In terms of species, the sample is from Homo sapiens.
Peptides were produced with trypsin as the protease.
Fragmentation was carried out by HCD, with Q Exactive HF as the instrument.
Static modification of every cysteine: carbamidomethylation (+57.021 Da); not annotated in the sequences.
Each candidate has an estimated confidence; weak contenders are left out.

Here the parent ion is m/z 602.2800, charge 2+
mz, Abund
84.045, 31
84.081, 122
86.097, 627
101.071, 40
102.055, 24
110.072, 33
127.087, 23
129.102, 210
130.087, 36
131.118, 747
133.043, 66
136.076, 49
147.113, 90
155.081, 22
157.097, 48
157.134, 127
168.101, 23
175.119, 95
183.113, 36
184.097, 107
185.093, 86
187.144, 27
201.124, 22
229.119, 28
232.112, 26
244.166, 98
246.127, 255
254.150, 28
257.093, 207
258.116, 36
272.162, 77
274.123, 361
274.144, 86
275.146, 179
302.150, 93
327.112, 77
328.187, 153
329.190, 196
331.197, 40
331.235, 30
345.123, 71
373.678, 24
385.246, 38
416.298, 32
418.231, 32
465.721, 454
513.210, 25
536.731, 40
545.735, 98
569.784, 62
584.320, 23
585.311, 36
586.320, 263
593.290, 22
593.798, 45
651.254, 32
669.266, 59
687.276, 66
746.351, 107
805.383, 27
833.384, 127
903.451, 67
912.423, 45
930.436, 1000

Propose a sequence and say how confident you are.
  LCPSCPASSPK: secure

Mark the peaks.
84.08 imm K-NH3, 86.10 imm L/I, 129.10 y1-H2O, 130.09 y1-NH3, 133.04 imm C(cam), 147.11 y1, 157.10 internal-PS-CO, 185.09 internal-PS, 244.17 y2, 246.13 a2, 274.12 b2, 327.11 internal-CPS-H2O, 331.20 y3, 345.12 internal-CPS, 373.68 y7(2+), 418.23 y4, 465.72 y9(2+), 513.21 internal-PSCPA, 536.73 y10-H2O(2+), 545.74 y10(2+), 586.32 y6, 746.35 y7, 833.38 y8, 912.42 y9-H2O, 930.44 y9

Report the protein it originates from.
Insulin receptor substrate 2 (IRS2, Q9Y4H2), residues 612 to 622.